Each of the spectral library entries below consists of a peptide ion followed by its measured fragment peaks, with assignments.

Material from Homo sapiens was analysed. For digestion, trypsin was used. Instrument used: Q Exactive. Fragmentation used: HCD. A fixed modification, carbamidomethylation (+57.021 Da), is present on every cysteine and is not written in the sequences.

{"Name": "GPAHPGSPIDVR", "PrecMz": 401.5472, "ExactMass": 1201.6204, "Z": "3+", "peaks": [[84.044, 13.3], [84.081, 37.6], [86.097, 38.1, "imm. L/I"], [101.071, 10.4], [110.071, 45.7, "imm. H"], [120.080, 33.5], [127.050, 4.7], [127.086, 24.1, "a2+"], [129.102, 35.1], [130.086, 16.8], [133.043, 18.8], [136.075, 27.4], [147.112, 23.1], [155.081, 12.6, "b2+"], [158.092, 4.9, "y1-NH3+"], [175.118, 23.1, "y1+"], [177.101, 7.4], [181.108, 6.4, "int. AH-CO"], [183.149, 10.0], [186.123, 7.1], [187.107, 5.2], [192.076, 6.8], [209.103, 21.1, "int. AH"], [216.133, 6.0], [234.145, 11.1], [242.113, 6.3, "int. PGS"], [246.123, 15.2], [247.106, 55.5], [264.133, 6.4], [265.130, 4.7], [274.119, 6.0], [274.186, 100.0, "y2+"], [275.101, 9.3], [282.123, 9.0], [289.130, 7.4], [290.114, 5.1], [300.178, 16.0, "y5++"], [306.156, 6.1, "int. PAH"], [307.142, 38.8], [326.170, 5.2, "int. PID"], [331.138, 4.8], [335.181, 7.9, "y6-NH3++"], [342.165, 9.0, "b8-H2O++"], [351.170, 10.7, "b8++"], [363.175, 11.9, "b4+"], [365.124, 5.6], [381.212, 4.5], [389.212, 44.5, "y3+"], [392.674, 39.8], [395.205, 5.8], [450.210, 10.9], [454.208, 7.3], [468.246, 6.9], [478.205, 9.5], [502.296, 14.4, "y4+"], [511.231, 46.2], [547.234, 5.3], [576.288, 5.7, "a7+"], [586.270, 12.9, "b7-H2O+"], [599.348, 19.8, "y5+"], [604.280, 24.4, "b7+"], [674.291, 4.9], [743.401, 5.4, "y7+"], [840.455, 16.9, "y8+"]]}
Assignment confidence: very high

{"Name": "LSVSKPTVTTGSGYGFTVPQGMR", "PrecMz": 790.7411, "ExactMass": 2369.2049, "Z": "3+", "peaks": [[169.132, 7.3], [173.127, 6.1, "a2+"], [175.118, 12.3, "y1+"], [199.070, 5.7], [201.122, 10.9, "b2+"], [210.024, 5.9], [216.133, 11.1, "int. SK"], [217.081, 2.8], [226.117, 2.6, "int. PQ"], [282.179, 6.1, "b3-H2O+"], [288.133, 5.4], [289.094, 7.2], [294.649, 10.0, "y5++"], [295.147, 2.5], [312.155, 7.1], [322.186, 21.9], [363.177, 4.8, "y3+"], [381.172, 10.1], [399.183, 8.1], [450.245, 2.7], [515.316, 2.7, "b5+"], [521.282, 7.9], [571.264, 10.8, "y5-NH3+"], [588.289, 100.0, "y5+"], [634.365, 4.8], [643.339, 2.6], [645.838, 6.2], [646.336, 7.3], [687.357, 20.6, "y6+"], [699.404, 2.9], [726.358, 2.5], [762.420, 7.6], [788.404, 54.9, "y7+"], [812.484, 8.1, "b8+"], [817.433, 4.8], [818.433, 7.4], [891.456, 7.8], [913.530, 5.7, "b9+"], [935.473, 21.6, "y8+"], [947.470, 8.6], [974.495, 2.8], [978.343, 3.1], [978.505, 11.3], [979.337, 5.0], [992.491, 58.5, "y9+"], [1049.358, 2.4], [1050.381, 5.5], [1065.525, 41.7], [1093.549, 6.8], [1094.544, 14.7], [1095.544, 15.9], [1155.567, 9.8], [1163.458, 4.3], [1164.590, 7.4], [1197.634, 2.7, "b13-H2O+"], [1212.577, 11.4, "y11+"], [1213.565, 8.1], [1215.643, 10.7, "b13+"], [1251.629, 19.1], [1289.656, 2.4], [1290.665, 14.7], [1291.670, 23.0], [1292.652, 7.9], [1356.639, 2.5, "y13+"]]}
Assignment confidence: very high